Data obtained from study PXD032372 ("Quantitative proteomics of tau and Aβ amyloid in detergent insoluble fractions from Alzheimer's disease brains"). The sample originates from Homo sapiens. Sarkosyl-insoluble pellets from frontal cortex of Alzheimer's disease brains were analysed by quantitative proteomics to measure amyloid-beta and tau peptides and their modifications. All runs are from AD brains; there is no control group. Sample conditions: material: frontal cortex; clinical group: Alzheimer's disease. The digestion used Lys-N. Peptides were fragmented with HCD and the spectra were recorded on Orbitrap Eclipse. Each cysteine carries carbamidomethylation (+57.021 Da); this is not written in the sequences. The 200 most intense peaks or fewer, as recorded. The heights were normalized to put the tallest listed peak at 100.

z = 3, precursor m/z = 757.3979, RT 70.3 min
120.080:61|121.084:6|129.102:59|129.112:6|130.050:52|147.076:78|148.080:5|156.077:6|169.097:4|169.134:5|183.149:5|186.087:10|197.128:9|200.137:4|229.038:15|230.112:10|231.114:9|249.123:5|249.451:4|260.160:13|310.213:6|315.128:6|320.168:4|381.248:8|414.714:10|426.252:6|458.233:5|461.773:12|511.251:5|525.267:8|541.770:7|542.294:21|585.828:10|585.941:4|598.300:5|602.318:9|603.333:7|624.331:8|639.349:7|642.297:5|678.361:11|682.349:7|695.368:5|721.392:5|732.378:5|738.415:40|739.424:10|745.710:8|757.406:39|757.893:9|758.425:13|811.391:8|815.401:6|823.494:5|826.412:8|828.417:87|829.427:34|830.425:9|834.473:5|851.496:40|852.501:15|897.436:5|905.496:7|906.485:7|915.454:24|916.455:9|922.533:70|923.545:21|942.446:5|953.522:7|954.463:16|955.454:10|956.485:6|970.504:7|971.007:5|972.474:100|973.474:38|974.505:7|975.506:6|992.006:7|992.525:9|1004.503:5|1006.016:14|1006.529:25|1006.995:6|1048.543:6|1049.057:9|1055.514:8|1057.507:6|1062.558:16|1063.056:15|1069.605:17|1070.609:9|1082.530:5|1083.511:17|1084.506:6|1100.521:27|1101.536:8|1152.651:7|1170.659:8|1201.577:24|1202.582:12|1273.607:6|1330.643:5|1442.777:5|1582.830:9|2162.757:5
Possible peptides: {"KVANEPVLAFTQGSPERDALQ": "99%"}
Mods: none
Elemental formula: C99H160N28O33
Calculated monoisotopic mass: 2269.1703 Da
Explained intensity: 74%
Cleavages seen: 14 of 20
Protein: Delta-1-pyrroline-5-carboxylate dehydrogenase, mitochondrial (ALDH4A1, P30038)
Protein positions: 31-51
Taxon: Homo sapiens
Observed mass: 2269.172 Da
Residues the ladder does not order: K1-E5, P15-E16, R17-D18
Fragment ions: y1 (147.076), y2 (260.160), y5 (602.318), y7 (828.417), y7^2 (414.714), y8 (915.454), y8^2 (458.233), y9 (972.474), y10 (1100.521), y11 (1201.577), b5 (542.294), b6 (639.349), b7 (738.415), b8 (851.496), b8^2 (426.252), b9 (922.533), b9^2 (461.773), b10 (1069.605), b11 (1170.659), b11^2 (585.828), b13^2 (678.361), b14 (1442.777), b18^2 (970.504), b19^2 (1006.016), b20^2 (1062.558), y1-NH3 (130.050), y7-NH3 (811.391), y8-H2O (897.436), y9-H2O (954.463), y9-NH3 (955.454), y10-H2O (1082.530), y10-NH3 (1083.511), y10-H2O^2 (541.770), y12-H2O (1330.643), b5-NH3 (525.267), b7-NH3 (721.392), b8-NH3 (834.473), b9-NH3 (905.496), b11-H2O (1152.651), b16-NH3^2 (826.412), int(PV-CO) (169.134), int(AN) (186.087), int(PV) (197.128), int(TQ) (230.112), int(FT-H2O) (231.114), int(FT) (249.123), int(PVL) (310.213), int(ANE) (315.128), int(PVLA) (381.248), int(PERDAL) (682.349), F immonium (120.080), R immonium (129.112), F immonium+i (121.084), y1+i (148.080), b7+i (739.424), y7+i (829.427), y7+2i (830.425), b8+i (852.501), y8+i (916.455), b18^2+i (971.007), y9+i (973.474), b20^2+i (1063.056), b10+i (1070.609), y10-NH3+i (1084.506), y11+i (1202.582)